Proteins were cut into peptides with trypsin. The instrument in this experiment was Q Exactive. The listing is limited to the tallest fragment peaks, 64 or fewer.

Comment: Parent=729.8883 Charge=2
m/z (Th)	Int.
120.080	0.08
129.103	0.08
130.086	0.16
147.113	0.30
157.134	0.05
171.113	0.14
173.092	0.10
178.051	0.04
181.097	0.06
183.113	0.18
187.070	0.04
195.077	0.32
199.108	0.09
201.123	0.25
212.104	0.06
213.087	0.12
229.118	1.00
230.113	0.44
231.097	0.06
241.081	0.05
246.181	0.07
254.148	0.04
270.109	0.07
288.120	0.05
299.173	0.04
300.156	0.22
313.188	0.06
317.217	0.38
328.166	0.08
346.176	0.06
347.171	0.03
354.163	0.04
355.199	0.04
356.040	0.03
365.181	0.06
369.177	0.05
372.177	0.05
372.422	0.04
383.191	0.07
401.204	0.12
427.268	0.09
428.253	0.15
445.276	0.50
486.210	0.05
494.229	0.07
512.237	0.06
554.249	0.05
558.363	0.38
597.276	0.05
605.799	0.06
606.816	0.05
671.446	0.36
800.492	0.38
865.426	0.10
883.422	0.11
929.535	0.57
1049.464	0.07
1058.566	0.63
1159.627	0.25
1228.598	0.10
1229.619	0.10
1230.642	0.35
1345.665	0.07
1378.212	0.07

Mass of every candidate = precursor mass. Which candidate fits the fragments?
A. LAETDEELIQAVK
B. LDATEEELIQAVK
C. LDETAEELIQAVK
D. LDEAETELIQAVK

Which one? B, LDATEEELIQAVK.

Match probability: 99%
Fragment assignments: 129.10 [y1-H2O], 130.09 [y1-NH3], 147.11 [y1], 171.11 [AV internal], 173.09 [AT internal], 187.07 [DA internal], 201.12 [a2], 213.09 [TE-H2O internal], 229.12 [b2], 231.10 [TE internal], 246.18 [y2], 270.11 [DAT-H2O internal], 288.12 [DAT internal], 299.17 [QAV internal], 300.16 [b3], 313.19 [IQA internal], 317.22 [y3], 354.16 [EEL-H2O internal], 372.18 [EEL internal], 383.19 [b4-H2O], 401.20 [b4], 427.27 [y4-H2O], 428.25 [y4-NH3], 445.28 [y4], 512.24 [b5-H2O], 558.36 [y5], 606.82 [y11-H2O²⁺], 671.45 [y6], 800.49 [y7], 929.54 [y8], 1058.57 [y9], 1159.63 [y10], 1230.64 [y11], 1345.67 [y12]